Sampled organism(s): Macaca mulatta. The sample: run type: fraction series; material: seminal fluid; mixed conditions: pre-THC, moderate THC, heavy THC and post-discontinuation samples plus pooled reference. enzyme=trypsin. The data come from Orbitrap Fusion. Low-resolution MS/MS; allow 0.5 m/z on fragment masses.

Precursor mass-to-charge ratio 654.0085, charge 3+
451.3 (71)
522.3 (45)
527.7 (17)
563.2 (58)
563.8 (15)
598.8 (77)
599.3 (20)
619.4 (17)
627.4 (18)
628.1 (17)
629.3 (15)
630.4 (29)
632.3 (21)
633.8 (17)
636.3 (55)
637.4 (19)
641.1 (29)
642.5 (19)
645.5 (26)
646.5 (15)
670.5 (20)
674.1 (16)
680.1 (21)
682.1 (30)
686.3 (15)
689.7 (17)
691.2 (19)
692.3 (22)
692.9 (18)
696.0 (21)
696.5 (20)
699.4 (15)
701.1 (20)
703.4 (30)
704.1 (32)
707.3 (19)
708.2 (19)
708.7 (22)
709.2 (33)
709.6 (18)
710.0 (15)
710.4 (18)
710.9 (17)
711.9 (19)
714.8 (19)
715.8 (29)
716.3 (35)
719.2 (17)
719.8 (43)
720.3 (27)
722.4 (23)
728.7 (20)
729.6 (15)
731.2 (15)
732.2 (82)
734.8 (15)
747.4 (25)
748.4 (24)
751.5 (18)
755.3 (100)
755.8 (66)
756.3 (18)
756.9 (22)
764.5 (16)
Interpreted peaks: y1 at 451.3, y2 at 522.3, y3 at 636.3, y4 at 764.5, b3 at 709.2, b7(2+) at 563.2, b8(2+) at 598.8, b11(2+) at 755.3, b10(2+) or y10(2+) at 719.8, y3 13C at 637.4
Proposed peptide: [+304.2071]-MSWSEEAAQNAK[+304.2071] (prob. 0.90)
Intensity explained: 30%
Bonds covered: 6 of 11
Source protein: Cysteine-rich secretory protein 1 (CRISP1, Q9XSD3)
Position in protein: 65-76
Order not shown by the fragments: M1-W3, S4-A7